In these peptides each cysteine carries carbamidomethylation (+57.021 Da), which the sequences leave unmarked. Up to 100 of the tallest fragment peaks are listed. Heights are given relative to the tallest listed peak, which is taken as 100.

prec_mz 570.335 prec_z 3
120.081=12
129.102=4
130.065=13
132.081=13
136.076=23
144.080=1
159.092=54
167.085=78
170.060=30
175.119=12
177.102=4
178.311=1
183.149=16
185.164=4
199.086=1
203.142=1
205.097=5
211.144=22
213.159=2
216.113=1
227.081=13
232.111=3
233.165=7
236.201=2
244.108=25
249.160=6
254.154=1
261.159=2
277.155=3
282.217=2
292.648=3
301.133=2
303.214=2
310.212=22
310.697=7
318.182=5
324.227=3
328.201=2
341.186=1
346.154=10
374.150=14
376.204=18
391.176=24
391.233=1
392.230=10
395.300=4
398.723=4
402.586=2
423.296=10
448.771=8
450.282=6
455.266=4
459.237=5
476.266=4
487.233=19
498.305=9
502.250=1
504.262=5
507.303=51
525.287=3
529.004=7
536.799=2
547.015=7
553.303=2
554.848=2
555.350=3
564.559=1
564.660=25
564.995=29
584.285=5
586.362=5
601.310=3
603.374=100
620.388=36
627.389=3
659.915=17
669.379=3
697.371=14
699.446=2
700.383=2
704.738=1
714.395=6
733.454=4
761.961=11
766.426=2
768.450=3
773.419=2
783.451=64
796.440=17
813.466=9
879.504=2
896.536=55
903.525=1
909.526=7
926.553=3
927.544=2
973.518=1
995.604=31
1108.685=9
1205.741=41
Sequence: WGFIPLVIYLGFKR (0.99)
Modifications: none; Calculated monoisotopic mass: 1707.9865 Da; Cleavages seen: 13 of 13; Protein's organism: Homo sapiens; Observed mass: 1707.983 Da; Stretches of unproven order: none
Labelled peaks:
m/z 175.12: y1
m/z 303.21: y2
m/z 450.28: y3
m/z 507.30: y4
m/z 254.15: y4^2
m/z 620.39: y5
m/z 310.70: y5^2
m/z 783.45: y6
m/z 392.23: y6^2
m/z 896.54: y7
m/z 448.77: y7^2
m/z 995.60: y8
m/z 498.31: y8^2
m/z 1108.69: y9
m/z 554.85: y9^2
m/z 1205.74: y10
m/z 603.37: y10^2
m/z 659.92: y11^2
m/z 733.45: y12^2
m/z 761.96: y13^2
m/z 244.11: b2
m/z 391.18: b3
m/z 504.26: b4
m/z 601.31: b5
m/z 714.40: b6
m/z 813.47: b7
m/z 926.55: b8
m/z 766.43: y6-17
m/z 879.50: y7-17
m/z 216.11: a2
m/z 476.27: a4
m/z 564.66: precursor-17^3
m/z 177.10: internal GF-28
m/z 183.15: internal IP-28
m/z 185.16: internal LV-28
m/z 205.10: internal GF
m/z 211.14: internal IP
m/z 213.16: internal LV
m/z 233.17: internal FI-28
m/z 249.16: internal IY-28
m/z 261.16: internal FI
m/z 277.16: internal IY
m/z 310.21: internal PLV
m/z 318.18: internal GFI
m/z 324.23: internal IPL
m/z 423.30: internal IPLV
m/z 586.36: internal PLVIY
m/z 699.45: internal PLVIYL
m/z 120.08: Imm-F
m/z 136.08: Imm-Y
m/z 159.09: Imm-W
m/z 555.35: y9^2 iso1
m/z 565.00: precursor-17^3 iso1

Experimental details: The sample comes from Homo sapiens. Digested with trypsin. Mass spectrometer Orbitrap Fusion Lumos, fragmentation HCD.